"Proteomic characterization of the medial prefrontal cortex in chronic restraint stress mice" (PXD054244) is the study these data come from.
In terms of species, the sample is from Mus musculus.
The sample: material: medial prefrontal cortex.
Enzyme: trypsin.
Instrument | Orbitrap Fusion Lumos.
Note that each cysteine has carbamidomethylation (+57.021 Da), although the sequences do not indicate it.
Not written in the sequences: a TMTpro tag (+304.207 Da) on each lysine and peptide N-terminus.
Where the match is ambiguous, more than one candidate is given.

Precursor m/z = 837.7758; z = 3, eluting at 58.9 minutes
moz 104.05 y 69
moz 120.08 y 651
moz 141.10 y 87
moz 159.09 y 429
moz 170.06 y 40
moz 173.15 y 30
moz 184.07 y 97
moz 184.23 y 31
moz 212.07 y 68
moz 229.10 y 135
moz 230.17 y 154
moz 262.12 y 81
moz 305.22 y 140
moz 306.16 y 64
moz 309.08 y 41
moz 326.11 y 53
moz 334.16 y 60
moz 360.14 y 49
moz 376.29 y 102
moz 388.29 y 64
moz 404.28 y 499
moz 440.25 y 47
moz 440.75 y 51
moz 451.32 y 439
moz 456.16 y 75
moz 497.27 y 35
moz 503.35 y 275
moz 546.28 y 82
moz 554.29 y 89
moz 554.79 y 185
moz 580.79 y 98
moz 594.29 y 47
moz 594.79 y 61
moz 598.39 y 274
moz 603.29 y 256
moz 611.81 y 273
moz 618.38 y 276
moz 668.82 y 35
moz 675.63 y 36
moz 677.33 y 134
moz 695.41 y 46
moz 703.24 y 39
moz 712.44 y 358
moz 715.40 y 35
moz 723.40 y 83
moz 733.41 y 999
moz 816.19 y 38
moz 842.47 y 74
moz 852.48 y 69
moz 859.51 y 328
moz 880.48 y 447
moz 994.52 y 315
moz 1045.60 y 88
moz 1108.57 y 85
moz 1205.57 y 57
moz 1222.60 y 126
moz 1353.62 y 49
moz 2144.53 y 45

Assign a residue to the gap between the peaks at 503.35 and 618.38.
gap=115.03; residue=aspartate (D); residue mass=115.03

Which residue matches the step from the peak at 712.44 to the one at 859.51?
For a gap of 147.07, the match is phenylalanine (F), with residue mass 147.07.

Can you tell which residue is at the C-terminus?
Lysine, i.e. K.

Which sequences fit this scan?
VVDDFNNNMLWFNFK, firm

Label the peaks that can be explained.
* 104.05 = imm(M)
* 120.08 = imm(F)
* 159.09 = imm(W)
* 229.10 = NN internal
* 262.12 = FN internal
* 305.22 = tag ion
* 306.16 = WF-CO internal
* 334.16 = WF internal
* 360.14 = NNM internal
* 376.29 = a1
* 404.28 = b1
* 451.32 = y1
* 503.35 = b2
* 598.39 = y2
* 618.38 = b3
* 695.41 = y3-NH3
* 712.44 = y3
* 715.40 = b4-H2O
* 733.41 = b4
* 842.47 = y4-NH3
* 852.48 = a5
* 859.51 = y4
* 880.48 = b5
* 994.52 = b6
* 1108.57 = b7
* 1205.57 = b8-NH3
* 1222.60 = b8

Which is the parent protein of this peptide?
Adenylate cyclase type 9 (Adcy9, P51830), residues 1148 to 1162.

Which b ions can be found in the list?
b1, b2, b3, b4, b5, b6, b7 and b8.

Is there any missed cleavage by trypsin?
Zero.

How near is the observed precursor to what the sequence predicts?
Theoretical m/z = 837.7711, thus error = +5.7 ppm.